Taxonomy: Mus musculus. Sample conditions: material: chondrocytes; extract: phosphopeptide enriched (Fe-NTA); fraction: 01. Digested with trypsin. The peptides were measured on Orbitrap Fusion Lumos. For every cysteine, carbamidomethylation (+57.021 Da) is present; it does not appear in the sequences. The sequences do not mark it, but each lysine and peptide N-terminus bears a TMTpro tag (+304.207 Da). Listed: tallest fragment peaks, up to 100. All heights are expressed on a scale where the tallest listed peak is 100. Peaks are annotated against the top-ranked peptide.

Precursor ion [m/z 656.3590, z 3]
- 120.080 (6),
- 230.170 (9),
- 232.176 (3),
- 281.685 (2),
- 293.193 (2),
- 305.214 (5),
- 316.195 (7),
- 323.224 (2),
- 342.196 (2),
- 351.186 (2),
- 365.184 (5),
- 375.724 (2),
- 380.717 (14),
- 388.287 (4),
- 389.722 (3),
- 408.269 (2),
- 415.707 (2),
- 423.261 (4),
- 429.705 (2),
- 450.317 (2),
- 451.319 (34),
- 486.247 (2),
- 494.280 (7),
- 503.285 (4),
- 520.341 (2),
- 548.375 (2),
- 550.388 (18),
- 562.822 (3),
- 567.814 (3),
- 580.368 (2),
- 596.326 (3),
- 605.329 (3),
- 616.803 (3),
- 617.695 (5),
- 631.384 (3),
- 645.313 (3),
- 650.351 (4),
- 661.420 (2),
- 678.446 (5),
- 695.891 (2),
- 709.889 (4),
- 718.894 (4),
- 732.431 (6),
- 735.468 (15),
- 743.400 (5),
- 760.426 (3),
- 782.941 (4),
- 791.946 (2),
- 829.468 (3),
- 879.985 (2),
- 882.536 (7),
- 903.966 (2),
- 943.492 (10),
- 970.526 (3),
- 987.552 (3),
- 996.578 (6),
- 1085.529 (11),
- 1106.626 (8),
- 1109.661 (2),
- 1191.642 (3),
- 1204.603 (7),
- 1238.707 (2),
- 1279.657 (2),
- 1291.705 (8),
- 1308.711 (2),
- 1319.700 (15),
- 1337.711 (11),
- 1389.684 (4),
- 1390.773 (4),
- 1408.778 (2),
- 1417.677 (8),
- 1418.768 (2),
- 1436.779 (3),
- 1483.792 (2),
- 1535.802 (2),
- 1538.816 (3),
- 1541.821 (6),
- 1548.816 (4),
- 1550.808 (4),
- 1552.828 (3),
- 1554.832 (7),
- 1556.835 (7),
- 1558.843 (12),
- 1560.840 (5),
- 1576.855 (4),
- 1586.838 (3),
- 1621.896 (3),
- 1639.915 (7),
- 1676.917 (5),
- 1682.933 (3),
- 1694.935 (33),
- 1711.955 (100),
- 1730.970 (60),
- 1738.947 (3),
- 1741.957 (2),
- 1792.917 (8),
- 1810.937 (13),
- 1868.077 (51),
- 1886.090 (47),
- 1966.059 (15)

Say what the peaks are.
451.32 y1; 550.39 y2; 678.45 y3; 735.47 y4; 882.54 y5; 996.58 y6; 1109.66 y7; 1238.71 y8; 281.69 b2^2+; 365.18 b3^2+; 429.71 b4^2+; 486.25 b5^2+; 1085.53 b6; 616.80 b7^2+; 645.31 b8^2+; 1417.68 b9; 661.42 y3-NH3; 631.38 b3-H3PO4; 316.20 b3-H3PO4^2+; 760.43 b4-H3PO4; 380.72 b4-H3PO4^2+; 987.55 b6-H3PO4; 494.28 b6-H3PO4^2+; 567.81 b7-H3PO4^2+; 1191.64 b8-H3PO4; 596.33 b8-H3PO4^2+; 1319.70 b9-H3PO4; 1418.77 b10-H3PO4; 709.89 b10-H3PO4^2+; 1389.68 a9; 650.35 p-H2O^3+; 120.08 F immonium; 305.21 whole tag

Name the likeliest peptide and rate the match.
  TRS[+79.9663]EINFGQVK (0.95)

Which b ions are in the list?
b2, b3, b4, b5, b6, b7, b8 and b9.

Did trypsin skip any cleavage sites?
Yes; the enzyme missed 1, after R2.

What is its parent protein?
Mitogen-activated protein kinase kinase kinase kinase 3 (Map4k3, Q99JP0), residues 327 to 337.